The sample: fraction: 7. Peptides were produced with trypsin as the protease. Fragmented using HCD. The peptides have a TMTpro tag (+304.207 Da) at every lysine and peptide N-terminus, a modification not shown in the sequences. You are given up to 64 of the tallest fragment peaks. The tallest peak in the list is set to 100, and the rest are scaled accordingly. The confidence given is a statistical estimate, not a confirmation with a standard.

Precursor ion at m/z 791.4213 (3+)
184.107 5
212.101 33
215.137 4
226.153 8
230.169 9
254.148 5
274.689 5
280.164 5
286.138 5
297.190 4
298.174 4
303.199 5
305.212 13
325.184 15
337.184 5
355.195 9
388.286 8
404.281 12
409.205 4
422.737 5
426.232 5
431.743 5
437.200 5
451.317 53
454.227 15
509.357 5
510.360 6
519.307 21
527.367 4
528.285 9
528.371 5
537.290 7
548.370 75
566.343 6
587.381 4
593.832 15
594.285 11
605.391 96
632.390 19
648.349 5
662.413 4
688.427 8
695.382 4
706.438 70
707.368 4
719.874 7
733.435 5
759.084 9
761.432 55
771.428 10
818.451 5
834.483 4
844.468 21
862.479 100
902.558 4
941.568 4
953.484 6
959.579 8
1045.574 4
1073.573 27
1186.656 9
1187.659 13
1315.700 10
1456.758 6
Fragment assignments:
451.317	y1 +K
548.370	y2 +P
274.689	y2²⁺
605.391	y3 +G
303.199	y3²⁺
706.438	y4 +T
707.368	y10²⁺
404.281	b1 +V
519.307	b2 +D
632.390	b3 +I
761.432	b4 +E
862.479	b5 +T
1073.573	b7 +PN
1186.656	b8 +L
1315.700	b9 +E
587.381	y3-H2O
688.427	y4-H2O
902.558	y6-H3PO4
959.579	y7-H3PO4
844.468	b5-H2O
733.435	a4
834.483	a5
1045.574	a7
184.107	internal PN-CO
212.101	internal PN
215.137	internal LT
325.184	internal PNL
426.232	internal TPNL
454.227	internal PNLE
305.212	tag ion
1187.659	b8 M+1
Shortlist:
- VDIETPNLEGT(+79.97)LTGPK - 98%
Modified residues: phosphorylation on T11; Formula: C89[13C]14H173N20[15N]4O36P; Cleavages seen: 13 of 15; Neutral mass: 2371.242 Da